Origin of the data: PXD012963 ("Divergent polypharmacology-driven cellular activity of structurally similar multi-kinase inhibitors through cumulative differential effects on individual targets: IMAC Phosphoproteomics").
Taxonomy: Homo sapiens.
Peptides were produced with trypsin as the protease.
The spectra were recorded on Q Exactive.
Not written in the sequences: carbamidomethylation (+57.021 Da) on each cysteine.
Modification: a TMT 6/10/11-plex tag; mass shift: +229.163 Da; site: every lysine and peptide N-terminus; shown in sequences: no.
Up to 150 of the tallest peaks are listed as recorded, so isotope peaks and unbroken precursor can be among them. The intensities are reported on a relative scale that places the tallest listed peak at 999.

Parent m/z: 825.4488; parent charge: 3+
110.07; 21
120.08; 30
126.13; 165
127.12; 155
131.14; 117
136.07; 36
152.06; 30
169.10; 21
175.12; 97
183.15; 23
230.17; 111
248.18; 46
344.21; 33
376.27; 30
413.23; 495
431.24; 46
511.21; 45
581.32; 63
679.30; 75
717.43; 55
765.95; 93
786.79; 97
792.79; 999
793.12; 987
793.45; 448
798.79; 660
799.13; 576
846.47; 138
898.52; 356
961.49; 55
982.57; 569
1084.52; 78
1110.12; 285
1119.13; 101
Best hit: GGS(ph)PAPLPAKVDEATSGLIR
Confidence: fairly high
Mods: phosphorylation on S3
Formula: C100[13C]8H183N26[15N]2O35P
Calculated mass: 2473.3347 Da
Precursor error: -4.1 ppm
Matched intensity: 71%
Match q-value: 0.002
Protein: BRD4-interacting chromatin-remodeling complex-associated protein (BICRA, Q9NZM4)
Organism: Homo sapiens
Measured neutral mass: 2473.325 Da
Peak identities: 175.12 y1, 717.43 y7, 846.47 y8, 961.49 y9, 898.52 y15++, 982.57 y17++, 344.21 b2, 511.21 b3, 679.30 b5, 413.23 b3-H3PO4, 581.32 b5-H3PO4, 765.95 b12-H3PO4++, 792.79 p-H3PO4+++, 169.10 internal-PA, 230.17 cleaved tag, 126.13 reporter ion, 127.12 reporter ion, 131.14 reporter ion, 793.12 p-H3PO4+++ isotope, 793.45 p-H3PO4+++ 2nd isotope